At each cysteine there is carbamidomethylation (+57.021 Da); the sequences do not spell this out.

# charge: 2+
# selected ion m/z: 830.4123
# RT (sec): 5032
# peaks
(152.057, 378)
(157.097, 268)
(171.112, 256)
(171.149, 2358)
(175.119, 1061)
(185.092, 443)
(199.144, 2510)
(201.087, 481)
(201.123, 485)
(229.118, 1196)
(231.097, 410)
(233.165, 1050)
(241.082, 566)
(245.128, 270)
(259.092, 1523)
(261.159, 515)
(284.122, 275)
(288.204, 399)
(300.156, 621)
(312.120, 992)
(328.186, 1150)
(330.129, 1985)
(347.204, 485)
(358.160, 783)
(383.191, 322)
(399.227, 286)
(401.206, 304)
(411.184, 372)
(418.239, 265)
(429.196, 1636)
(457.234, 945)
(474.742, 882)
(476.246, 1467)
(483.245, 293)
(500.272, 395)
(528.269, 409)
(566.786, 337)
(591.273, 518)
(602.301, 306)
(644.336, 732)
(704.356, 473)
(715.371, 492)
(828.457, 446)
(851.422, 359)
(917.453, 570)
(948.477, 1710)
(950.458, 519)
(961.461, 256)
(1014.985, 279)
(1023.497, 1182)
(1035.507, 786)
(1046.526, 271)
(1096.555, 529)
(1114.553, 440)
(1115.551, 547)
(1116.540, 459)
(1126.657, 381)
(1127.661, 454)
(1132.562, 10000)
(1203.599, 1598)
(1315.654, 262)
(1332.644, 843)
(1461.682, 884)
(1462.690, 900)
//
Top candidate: VVEEAPSPFLDEATR - confident
Modified residues: none
Chemical formula: C73H114N18O26
Theoretical neutral mass: 1658.8152 Da
Error: -3.1 ppm
Share of listed intensity explained: 76%
Bond coverage: 12 of 14
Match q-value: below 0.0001
Taxon: Ruegeria pomeroyi
Precursor neutral mass: 1658.810 Da
Residues the ladder does not order: A13-T14
Peak labels:
| m/z | ion |
|---|---|
| 157.097 | int. PS-28 |
| 171.149 | a2 |
| 175.119 | y1 |
| 185.092 | int. PS |
| 199.144 | b2 |
| 201.087 | int. EA |
| 201.123 | int. VE-28 |
| 229.118 | int. VE |
| 231.097 | int. EE-28 |
| 241.082 | int. EE-18 |
| 245.128 | int. PF |
| 259.092 | int. EE |
| 312.120 | int. EEA-18 |
| 328.186 | b3 |
| 330.129 | int. EEA |
| 347.204 | y3 |
| 358.160 | int. VEE |
| 429.196 | int. VEEA |
| 474.742 | y8(2+) |
| 476.246 | y4 |
| 500.272 | a5 |
| 528.269 | b5 |
| 566.786 | y10(2+) |
| 591.273 | y5 |
| 602.301 | y11(2+) |
| 704.356 | y6 |
| 851.422 | y7 |
| 948.477 | y8 |
| 1035.507 | y9 |
| 1114.553 | y10-18 |
| 1115.551 | y10-18 iso1 |
| 1132.562 | y10 |
| 1203.599 | y11 |
| 1332.644 | y12 |
| 1461.682 | y13 |
| 1462.690 | y13 iso1 |
Probable co-eluting peptide: FLADPDHTDRLDHMLAPETAAR/3 at m/z 831.40, with b2 261.159, y4 418.239, y6 644.336, y7 715.371, y8 828.457, y10 1096.555

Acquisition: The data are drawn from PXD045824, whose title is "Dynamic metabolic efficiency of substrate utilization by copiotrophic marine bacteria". Species in the dataset: Alteromonas macleodii and Ruegeria pomeroyi DSS-3. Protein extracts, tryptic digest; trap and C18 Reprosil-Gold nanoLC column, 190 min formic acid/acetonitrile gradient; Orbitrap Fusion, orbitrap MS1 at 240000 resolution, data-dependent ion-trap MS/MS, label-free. Experimental condition: strain: DSS-3; material: cells; medium: glucose + acetate. Proteins were subjected to digestion with trypsin. Data were collected on Orbitrap Fusion.